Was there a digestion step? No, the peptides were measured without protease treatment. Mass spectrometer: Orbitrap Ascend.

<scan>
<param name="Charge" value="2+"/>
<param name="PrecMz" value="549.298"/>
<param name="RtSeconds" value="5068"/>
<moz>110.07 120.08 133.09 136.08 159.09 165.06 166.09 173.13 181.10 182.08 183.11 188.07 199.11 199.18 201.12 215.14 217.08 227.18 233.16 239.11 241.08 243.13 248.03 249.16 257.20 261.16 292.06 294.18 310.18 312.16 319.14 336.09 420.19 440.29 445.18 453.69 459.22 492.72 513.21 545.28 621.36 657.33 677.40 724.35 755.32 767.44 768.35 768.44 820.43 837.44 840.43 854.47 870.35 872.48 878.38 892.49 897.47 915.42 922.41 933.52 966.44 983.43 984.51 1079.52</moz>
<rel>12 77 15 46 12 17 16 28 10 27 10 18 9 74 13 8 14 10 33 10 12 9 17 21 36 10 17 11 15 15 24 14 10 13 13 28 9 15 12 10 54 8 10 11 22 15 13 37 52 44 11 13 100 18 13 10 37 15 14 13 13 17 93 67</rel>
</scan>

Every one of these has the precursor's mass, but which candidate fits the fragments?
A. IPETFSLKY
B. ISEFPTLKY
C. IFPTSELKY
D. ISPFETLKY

(B)

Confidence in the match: firm, 99%
Interpreted peaks:
120.08 → imm F
136.08 → imm Y
173.13 → a(2)
182.08 → y(1)
183.11 → b(2)-18
201.12 → b(2)
310.18 → y(2)
312.16 → b(3)-18
440.29 → int(PTLK)
459.22 → b(4)-18
621.36 → y(5)
657.33 → b(6)-18
768.44 → y(6)
897.47 → y(7)
984.51 → y(8)
Probable second peptide in the scan: IIDGFMTHY, charge 2, m/z 548.76; its peaks: b(2) 227.18, y(2) 319.14, y(3) 420.19, y(6) 755.32, y(7) 870.35, y(8) 983.43